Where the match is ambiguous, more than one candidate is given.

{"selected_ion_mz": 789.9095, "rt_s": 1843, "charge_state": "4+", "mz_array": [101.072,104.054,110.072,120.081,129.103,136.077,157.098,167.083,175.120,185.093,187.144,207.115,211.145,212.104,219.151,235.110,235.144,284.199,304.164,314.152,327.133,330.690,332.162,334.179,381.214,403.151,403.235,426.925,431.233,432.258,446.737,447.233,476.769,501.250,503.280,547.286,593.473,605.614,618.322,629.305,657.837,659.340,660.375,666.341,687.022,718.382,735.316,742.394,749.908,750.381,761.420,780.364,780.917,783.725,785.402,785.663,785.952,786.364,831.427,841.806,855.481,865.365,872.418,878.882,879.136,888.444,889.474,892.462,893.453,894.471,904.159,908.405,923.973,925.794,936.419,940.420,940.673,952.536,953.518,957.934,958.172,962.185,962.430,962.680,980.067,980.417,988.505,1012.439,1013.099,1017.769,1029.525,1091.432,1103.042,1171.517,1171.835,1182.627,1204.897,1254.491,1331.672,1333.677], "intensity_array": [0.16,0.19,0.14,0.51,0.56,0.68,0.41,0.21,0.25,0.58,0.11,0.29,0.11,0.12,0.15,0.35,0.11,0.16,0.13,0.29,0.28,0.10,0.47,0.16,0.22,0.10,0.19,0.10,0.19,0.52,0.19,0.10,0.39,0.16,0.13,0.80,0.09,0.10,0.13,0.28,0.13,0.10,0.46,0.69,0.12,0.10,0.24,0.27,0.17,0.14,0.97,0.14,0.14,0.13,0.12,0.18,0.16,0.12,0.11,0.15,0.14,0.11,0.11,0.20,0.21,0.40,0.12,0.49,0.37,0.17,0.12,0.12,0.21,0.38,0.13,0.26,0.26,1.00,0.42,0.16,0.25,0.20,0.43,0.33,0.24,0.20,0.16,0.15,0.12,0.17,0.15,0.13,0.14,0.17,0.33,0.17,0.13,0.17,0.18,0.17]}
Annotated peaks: 101.072 Imm-Q, 136.077 Imm-Y, 175.120 y1, 284.199 LAV internal, 334.179 AVY internal, 403.151 b4, 476.769 y7++, 501.250 y3, 629.305 y4, 742.394 y5, 749.908 b14++, 785.402 p-H2O++++, 785.663 p-NH3++++, 831.427 b15++, 855.481 y6, 888.444 b16++, 923.973 b17++, 952.536 y7, 1029.525 b19-H2O++, 1103.042 b20++, 1182.627 y9
Candidate: ADDTLETAKNRLAVYNAQTEPLIQYYR - highly likely
Modifications: none
Formula: C139H218N38O46
Mass error: +6.4 ppm
Matched intensity: 22%
Cleavages seen: 12 of 26
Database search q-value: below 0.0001
Residues the ladder does not order: A1-T4, L5-V14, T19-E20

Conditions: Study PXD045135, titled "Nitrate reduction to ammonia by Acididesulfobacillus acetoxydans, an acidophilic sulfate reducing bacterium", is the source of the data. The sample is from Acididesulfobacillus acetoxydans. Sample conditions: strain: DSM 29876; material: cells; medium: anoxic basal medium with glycerol and yeast extract; time: mid-exponential phase; treatment: sulfate as electron acceptor (20 mM sulfate). The protease used was trypsin. Instrument and fragmentation method: Orbitrap Exploris 480, HCD.